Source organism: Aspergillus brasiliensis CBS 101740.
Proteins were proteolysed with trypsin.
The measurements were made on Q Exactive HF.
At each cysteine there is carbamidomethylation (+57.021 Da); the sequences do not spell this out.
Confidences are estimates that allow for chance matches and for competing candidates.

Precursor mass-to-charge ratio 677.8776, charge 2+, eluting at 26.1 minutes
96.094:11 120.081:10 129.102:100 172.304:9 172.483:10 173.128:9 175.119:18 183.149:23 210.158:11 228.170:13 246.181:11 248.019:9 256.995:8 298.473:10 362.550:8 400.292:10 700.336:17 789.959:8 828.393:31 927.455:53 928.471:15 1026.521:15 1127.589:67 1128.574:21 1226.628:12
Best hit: KVTVVQAYYAGR (secure)
Modified residues: none
Calculated monoisotopic mass: 1353.7405 Da
Mass error: +0.1 ppm
Explained intensity: 47%
Bond coverage: 7 of 11
Protein: Fatty acid synthase subunit beta (ASPBRDRAFT_194025, A0A1L9UV02)
Taxon: Aspergillus brasiliensis
Fragment ions:
* 175.119 = y1
* 700.336 = y6
* 828.393 = y7
* 927.455 = y8
* 1026.521 = y9
* 1127.589 = y10
* 1226.628 = y11
* 228.170 = b2
* 210.158 = b2-H2O